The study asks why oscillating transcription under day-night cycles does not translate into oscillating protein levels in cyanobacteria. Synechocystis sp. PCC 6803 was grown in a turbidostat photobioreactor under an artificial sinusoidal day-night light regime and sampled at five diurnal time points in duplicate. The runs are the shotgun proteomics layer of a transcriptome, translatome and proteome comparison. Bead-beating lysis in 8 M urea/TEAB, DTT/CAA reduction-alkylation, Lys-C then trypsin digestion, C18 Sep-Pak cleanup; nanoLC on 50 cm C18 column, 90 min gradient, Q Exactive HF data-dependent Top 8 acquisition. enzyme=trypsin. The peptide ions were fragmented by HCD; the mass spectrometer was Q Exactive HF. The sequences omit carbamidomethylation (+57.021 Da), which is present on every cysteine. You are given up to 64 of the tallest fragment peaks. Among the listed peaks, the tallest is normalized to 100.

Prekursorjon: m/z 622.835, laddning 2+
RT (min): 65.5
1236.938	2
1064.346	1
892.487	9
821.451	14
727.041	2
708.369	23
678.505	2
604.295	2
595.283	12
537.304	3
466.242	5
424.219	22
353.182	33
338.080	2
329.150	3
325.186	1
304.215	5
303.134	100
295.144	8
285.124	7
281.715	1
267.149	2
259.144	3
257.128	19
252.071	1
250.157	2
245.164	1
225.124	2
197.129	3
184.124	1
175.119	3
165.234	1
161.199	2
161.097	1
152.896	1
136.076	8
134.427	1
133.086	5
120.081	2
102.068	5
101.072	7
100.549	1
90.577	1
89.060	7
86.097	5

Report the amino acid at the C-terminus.
Arginine [R].

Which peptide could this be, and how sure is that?
[Gln->pyro-Glu]-QIQALLEQYR 99%

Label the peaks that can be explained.
86.097 Imm-L/I; 101.072 Imm-Q; 136.076 Imm-Y; 175.119 y1; 197.129 a2; 225.124 b2; 325.186 a3; 353.182 b3; 424.219 b4; 466.242 y3; 537.304 b5; 595.283 y4; 708.369 y5; 821.451 y6; 892.487 y7